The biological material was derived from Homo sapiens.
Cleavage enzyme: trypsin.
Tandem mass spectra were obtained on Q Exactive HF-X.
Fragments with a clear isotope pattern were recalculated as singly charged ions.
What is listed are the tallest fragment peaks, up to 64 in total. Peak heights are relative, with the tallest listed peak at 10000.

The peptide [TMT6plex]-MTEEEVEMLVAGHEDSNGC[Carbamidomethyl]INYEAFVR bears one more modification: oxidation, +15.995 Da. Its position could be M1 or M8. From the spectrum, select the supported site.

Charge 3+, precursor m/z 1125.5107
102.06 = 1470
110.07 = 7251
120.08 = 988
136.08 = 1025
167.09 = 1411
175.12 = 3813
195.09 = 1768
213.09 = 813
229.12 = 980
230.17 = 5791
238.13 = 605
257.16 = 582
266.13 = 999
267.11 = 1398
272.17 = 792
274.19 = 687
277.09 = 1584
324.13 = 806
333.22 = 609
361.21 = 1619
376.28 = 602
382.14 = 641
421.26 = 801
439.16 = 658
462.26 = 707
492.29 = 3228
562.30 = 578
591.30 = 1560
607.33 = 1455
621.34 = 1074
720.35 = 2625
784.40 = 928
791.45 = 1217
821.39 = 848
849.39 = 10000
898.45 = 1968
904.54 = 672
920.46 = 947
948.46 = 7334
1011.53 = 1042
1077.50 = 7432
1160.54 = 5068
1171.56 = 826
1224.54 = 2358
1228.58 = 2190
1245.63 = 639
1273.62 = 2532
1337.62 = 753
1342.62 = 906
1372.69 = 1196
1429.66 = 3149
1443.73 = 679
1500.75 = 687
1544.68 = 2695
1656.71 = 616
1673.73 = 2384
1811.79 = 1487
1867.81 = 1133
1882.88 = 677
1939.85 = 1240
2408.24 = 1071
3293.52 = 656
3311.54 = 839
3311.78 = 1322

Ion(s) b5 at 849.39, b6 at 948.46 and b7 at 1077.50: match for M8, no match for M1. Site assignment: M8 ([TMT6plex]-MTEEEVEM[Oxidation]LVAGHEDSNGC[Carbamidomethyl]INYEAFVR).

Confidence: 0.99
Fragment annotation: 175.12 (y1); 274.19 (y2); 421.26 (y3); 492.29 (y4); 621.34 (y5); 784.40 (y6); 898.45 (y7); 1011.53 (y8); 1171.56 (y9); 1228.58 (y10); 1342.62 (y11); 1429.66 (y12); 1544.68 (y13); 1673.73 (y14); 1867.81 (y16); 361.21 (b1); 462.26 (b2); 591.30 (b3); 720.35 (b4); 849.39 (b5); 948.46 (b6); 1077.50 (b7); 1224.54 (b8); 1337.62 (b9); 257.16 (y2-17); 1656.71 (y14-17); 1160.54 (b8-64); 1273.62 (b9-64); 1372.69 (b10-64); 1443.73 (b11-64); 1500.75 (b12-64); 333.22 (a1); 821.39 (a5); 920.46 (a6); 167.09 (int(GH-28)); 195.09 (int(GH)); 229.12 (int(EV)); 266.13 (int(AGH)); 267.11 (int(HE)); 277.09 (int(EM[Oxidation])); 324.13 (int(GHE)); 382.14 (int(HED)); 439.16 (int(GHED)); 102.06 (E immonium); 110.07 (H immonium); 120.08 (F immonium); 136.08 (Y immonium); 230.17 (intact tag)